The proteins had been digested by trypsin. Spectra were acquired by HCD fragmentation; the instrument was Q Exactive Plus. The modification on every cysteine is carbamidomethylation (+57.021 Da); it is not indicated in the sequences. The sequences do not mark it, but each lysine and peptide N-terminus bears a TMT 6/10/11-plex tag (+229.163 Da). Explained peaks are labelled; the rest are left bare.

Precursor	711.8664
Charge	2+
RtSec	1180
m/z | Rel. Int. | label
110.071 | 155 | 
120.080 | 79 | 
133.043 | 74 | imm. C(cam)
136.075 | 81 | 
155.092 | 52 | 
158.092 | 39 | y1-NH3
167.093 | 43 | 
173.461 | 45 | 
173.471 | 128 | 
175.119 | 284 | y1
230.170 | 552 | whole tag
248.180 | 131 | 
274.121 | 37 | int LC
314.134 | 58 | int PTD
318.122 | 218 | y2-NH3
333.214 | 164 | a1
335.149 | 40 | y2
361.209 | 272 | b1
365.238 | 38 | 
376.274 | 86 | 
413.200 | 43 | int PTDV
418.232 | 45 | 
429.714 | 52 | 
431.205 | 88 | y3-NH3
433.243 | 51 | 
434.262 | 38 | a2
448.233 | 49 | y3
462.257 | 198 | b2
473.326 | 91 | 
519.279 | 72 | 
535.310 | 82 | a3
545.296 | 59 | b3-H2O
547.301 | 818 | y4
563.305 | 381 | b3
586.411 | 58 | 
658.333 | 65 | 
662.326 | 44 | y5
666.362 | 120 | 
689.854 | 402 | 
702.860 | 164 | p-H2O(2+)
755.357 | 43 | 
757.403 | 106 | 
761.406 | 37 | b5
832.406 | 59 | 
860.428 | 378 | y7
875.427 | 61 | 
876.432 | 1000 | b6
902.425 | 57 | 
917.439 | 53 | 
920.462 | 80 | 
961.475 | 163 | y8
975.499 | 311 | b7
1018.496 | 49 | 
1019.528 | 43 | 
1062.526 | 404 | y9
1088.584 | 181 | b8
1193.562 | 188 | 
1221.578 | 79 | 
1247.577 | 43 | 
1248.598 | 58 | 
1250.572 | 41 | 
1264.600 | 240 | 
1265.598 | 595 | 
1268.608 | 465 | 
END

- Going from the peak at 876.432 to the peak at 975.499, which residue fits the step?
  Gap of 99.067 observed, consistent with residue mass 99.068 for valine (V).

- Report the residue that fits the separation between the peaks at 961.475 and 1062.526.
  Gap: 101.051 | Match: threonine (T) | Residue mass: 101.048

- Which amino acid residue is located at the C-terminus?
  The residue is arginine (R).

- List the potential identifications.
  * MTTPTDVLCR (99%)

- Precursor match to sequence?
  The deviation from the calculated m/z of 711.8678 is -1.9 ppm.